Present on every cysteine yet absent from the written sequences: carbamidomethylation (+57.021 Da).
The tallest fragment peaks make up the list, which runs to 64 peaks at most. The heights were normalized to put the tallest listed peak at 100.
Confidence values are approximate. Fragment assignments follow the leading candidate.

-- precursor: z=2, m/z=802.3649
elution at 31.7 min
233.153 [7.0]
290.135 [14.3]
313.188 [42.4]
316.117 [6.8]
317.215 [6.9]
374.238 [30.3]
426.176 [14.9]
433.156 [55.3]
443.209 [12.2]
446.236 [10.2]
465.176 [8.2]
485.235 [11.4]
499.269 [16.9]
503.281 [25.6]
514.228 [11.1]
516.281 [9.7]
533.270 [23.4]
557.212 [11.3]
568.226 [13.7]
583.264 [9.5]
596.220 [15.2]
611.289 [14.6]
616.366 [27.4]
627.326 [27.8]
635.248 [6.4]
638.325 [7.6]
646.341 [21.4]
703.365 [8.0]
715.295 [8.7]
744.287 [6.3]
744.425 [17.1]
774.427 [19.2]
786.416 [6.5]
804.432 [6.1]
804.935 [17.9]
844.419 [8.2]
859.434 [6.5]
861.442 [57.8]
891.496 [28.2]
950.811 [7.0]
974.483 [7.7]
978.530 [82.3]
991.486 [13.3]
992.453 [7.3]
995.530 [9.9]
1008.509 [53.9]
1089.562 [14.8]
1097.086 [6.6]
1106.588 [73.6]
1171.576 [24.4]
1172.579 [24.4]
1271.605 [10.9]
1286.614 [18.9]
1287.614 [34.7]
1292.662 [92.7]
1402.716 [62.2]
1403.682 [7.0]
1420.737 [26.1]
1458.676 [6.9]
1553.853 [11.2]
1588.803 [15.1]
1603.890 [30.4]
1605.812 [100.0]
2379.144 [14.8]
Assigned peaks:
mz,ion
446.236,y4
533.270,y5 +S
646.341,y6 +L
861.442,y8 +SQ
1008.509,y9 +F
1171.576,y10 +Y
1286.614,y11 +D
433.156,b3 +MWD
596.220,b4 +Y
844.419,y8-NH3
991.486,y9-NH3
290.135,a2
568.226,a4
465.176,internal WDY
1172.579,y10 M+1
Interpretation: MWDYFSQLSNNAK (99%)
Modifications: none
Chemical formula: C72H102N18O22S
Precursor error: +1.0 ppm
Explained intensity: 26%
Cleavages seen: 7 of 12
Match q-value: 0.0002
Protein's organism: Homo sapiens
Peptide ends: one end was not made by the enzyme
Residues whose order the peaks leave open: M1-W2, S6-Q7, N10-K13

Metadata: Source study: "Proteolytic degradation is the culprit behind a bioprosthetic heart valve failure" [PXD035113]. Sampled organism(s): Homo sapiens. Digestion was done with trypsin. Instrument: maXis.